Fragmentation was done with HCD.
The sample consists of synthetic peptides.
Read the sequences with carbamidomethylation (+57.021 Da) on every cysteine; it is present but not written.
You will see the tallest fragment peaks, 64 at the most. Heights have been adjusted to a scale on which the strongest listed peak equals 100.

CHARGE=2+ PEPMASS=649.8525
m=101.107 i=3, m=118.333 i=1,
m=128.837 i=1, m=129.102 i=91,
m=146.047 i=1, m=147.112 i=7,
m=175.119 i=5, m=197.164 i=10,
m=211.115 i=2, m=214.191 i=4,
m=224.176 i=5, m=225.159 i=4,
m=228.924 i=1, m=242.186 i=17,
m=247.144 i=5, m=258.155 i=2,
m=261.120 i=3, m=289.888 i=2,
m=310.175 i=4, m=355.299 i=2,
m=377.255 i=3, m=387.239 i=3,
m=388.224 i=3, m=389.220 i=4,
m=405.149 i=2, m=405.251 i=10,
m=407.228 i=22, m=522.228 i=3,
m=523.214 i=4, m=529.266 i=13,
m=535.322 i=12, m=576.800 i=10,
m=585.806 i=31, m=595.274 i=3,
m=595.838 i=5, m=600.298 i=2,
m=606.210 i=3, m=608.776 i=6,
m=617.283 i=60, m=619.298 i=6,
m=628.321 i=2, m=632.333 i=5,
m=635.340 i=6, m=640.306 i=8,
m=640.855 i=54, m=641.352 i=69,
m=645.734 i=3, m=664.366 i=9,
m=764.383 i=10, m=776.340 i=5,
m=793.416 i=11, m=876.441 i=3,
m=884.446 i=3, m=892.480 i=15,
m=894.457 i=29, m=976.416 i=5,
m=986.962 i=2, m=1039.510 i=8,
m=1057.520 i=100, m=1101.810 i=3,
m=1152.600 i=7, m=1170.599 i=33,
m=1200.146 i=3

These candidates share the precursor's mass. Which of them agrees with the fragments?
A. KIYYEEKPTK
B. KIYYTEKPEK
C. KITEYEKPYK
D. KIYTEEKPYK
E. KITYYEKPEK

D, sequence KIYTEEKPYK.

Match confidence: very high
Ion assignments:
* 1057.520 = y8
* 129.102 = y1-H2O
* 641.352 = precursor-H2O++ M+1
* 640.855 = precursor-H2O++
* 1170.599 = y9
* 585.806 = y9++
* 894.457 = y7
* 407.228 = y3
* 242.186 = b2
* 892.480 = b7
* 529.266 = y8++
* 535.322 = y4
* 793.416 = y6
* 764.383 = b6
* 576.800 = b9++
* 405.251 = b3
* 664.366 = y5
* 1039.510 = y8-H2O
* 147.112 = y1
* 1152.600 = b9
* 635.340 = b5
* 224.176 = b2-H2O
* 214.191 = a2
* 389.220 = y3-H2O
* 225.159 = b2-NH3
* 310.175 = y2
* 387.239 = b3-H2O
* 377.255 = a3
* 388.224 = b3-NH3
* 101.107 = a1
* 876.441 = y7-H2O